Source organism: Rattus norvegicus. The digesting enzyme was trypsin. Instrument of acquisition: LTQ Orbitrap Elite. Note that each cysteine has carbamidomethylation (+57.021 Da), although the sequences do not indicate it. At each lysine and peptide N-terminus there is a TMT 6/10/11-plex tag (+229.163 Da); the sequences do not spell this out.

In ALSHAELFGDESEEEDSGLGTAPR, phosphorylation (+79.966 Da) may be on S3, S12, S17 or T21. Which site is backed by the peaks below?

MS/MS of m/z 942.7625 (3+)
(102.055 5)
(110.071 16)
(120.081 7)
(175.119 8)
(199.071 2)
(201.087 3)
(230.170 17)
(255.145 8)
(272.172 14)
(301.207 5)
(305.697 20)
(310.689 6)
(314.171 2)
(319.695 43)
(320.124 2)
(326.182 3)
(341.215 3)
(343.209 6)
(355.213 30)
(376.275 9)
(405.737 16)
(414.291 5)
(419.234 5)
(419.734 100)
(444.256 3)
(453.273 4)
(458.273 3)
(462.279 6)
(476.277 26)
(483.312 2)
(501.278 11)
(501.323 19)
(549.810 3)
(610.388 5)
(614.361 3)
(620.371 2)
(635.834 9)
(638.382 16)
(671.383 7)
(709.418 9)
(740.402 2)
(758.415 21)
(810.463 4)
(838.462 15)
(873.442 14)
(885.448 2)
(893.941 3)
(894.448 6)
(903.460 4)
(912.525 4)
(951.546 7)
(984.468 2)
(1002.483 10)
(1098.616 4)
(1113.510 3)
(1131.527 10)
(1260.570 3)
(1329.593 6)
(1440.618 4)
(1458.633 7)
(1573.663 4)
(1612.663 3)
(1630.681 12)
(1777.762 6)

The site is S12, and the peptide is written ALSHAELFGDES[+79.9663]EEEDSGLGTAPR. Putting the modification on S12 matches y8+ at 758.415, y9+ at 873.442 and y10+ at 1002.483; putting it on S17 does not. Compatible with b4++ at 319.695, b5++ at 355.213 and b6++ at 419.734: S12. Not compatible: S3. Agreement with y5+ at 501.278, y8+ at 758.415 and y9+ at 873.442 is found for S12 but not for T21.

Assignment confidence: firm
Assignments:
E immonium	102.055
H immonium	110.071
F immonium	120.081
y1+	175.119
int. AE	201.087
intact tag	230.170
y2-NH3+	255.145
y2+	272.172
b1+	301.207
b4-H2O++	310.689
int. AEL	314.171
b4++	319.695
int. FGD	320.124
y3-NH3+	326.182
y3+	343.209
b5++	355.213
b2+	414.291
b6++	419.734
y4+	444.256
b7++	476.277
b3-H2O+	483.312
y5+	501.278
b3+	501.323
b8++	549.810
a4+	610.388
y6+	614.361
b4-H2O+	620.371
b10++	635.834
b4+	638.382
y7+	671.383
b5+	709.418
y8-H2O+	740.402
y8+	758.415
a6+	810.463
b6+	838.462
y9+	873.442
b7+	951.546
y10-H2O+	984.468
y10+	1002.483
b8+	1098.616
y11-H2O+	1113.510
y11+	1131.527
y12+	1260.570
y13-H3PO4+	1329.593
y14-H3PO4+	1458.633
y15-H3PO4+	1573.663
y16-H3PO4+	1630.681
y17-H3PO4+	1777.762